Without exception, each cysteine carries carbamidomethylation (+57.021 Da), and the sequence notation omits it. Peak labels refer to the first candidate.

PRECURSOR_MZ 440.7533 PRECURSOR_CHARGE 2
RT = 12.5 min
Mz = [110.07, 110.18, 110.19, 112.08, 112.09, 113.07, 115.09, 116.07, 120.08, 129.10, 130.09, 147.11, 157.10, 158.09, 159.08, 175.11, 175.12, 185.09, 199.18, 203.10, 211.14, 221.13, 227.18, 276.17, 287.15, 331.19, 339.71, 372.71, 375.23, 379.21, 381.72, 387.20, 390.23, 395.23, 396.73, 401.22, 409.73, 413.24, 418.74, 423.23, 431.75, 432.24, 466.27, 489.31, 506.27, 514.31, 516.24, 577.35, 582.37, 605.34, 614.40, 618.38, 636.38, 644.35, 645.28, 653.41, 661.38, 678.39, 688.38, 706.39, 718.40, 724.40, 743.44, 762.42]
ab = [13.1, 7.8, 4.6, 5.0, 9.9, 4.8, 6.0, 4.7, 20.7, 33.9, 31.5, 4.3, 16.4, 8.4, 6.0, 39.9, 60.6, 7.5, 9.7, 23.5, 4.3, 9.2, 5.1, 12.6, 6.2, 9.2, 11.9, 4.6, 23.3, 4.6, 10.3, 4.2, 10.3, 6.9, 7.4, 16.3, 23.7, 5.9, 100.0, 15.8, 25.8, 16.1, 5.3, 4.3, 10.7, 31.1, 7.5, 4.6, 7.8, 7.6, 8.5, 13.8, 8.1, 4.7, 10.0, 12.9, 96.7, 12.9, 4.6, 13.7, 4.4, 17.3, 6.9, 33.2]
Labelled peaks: 175.12 y1+ +R, 276.17 y2+ +T, 375.23 y3+ +V, 339.71 y5++ +FR, 390.23 y6++ +T, 203.10 b2+ +TT, 506.27 b4+ +FR, 605.34 b5+ +V, 706.39 b6+ +T, 158.09 y1-NH3+, 514.31 y4-NH3+, 661.38 y5-NH3+, 331.19 y5-NH3++, 762.42 y6-NH3+, 381.72 y6-NH3++, 185.09 b2-H2O+, 688.38 b6-H2O+, 175.11 a2+, 577.35 a5+, 678.39 a6+, 431.75 parent-H2O++, 432.24 parent-NH3++, 112.09 immonium R-NH3, 120.08 immonium F
Best match: TTFRVTR
Estimated probability: 0.95
PTMs: none | Precursor error: -0.7 ppm | Cleavages seen: 5 of 6 | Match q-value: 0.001 | Source protein: Titin (TTN, Q8WZ42) | Position in protein: 21060-21066 | Neutral mass: 879.492 Da | Residues whose order the peaks leave open: F3-R4

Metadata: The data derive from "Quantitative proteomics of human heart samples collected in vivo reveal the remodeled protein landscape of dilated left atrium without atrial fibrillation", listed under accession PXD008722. Sample organism: Homo sapiens. The sample: material: right atrium biopsy; clinical group: mitral valve regurgitation; fraction: 12. The digestion used trypsin. Fragment spectra were generated by HCD and measured on Q Exactive.